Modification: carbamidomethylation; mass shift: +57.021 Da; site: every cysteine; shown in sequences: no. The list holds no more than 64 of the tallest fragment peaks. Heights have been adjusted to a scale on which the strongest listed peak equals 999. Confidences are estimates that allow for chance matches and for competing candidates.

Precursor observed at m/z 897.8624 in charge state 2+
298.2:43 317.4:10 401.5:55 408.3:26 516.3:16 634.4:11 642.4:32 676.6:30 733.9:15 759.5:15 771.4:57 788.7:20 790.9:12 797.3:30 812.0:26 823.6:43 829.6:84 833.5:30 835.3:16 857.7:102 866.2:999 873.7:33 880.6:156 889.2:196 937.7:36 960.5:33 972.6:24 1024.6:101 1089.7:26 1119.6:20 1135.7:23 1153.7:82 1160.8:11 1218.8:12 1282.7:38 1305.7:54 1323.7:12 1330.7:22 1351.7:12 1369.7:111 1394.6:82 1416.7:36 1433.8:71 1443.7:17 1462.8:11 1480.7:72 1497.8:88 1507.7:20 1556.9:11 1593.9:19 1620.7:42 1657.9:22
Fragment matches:
889.2 → parent-18(2+)
1369.7 → y11
1024.6 → y8
1497.8 → y12
829.6 → y13(2+)
1153.7 → y9
1394.6 → b11
1480.7 → y12-17
771.4 → b6
401.5 → y3
298.2 → b2
823.6 → y6
1620.7 → b13
1282.7 → y10
937.7 → y7
642.4 → b5
408.3 → b3-18
972.6 → b8
1135.7 → y9-18
1657.9 → y13
1507.7 → b12
1119.6 → b9
1351.7 → y11-18
Peptide call: HCQSEESNM[Oxidation]CDLLR
Estimated confidence: very strong
PTMs: oxidation on M9; Chemical formula: C68H111N23O28S3; Intensity explained: 41%; Cleavages seen: 12 of 13; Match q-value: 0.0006; Neutral mass: 1793.710 Da; Residues the ladder does not order: C10-D11

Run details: Source species: Arabidopsis thaliana. Experimental condition: material: cell suspension culture; strain: PSB-D. Peptides were generated by digestion with trypsin. MS instrument: LTQ Orbitrap Velos. Fragments were measured at unit resolution, so match them within 0.5 m/z.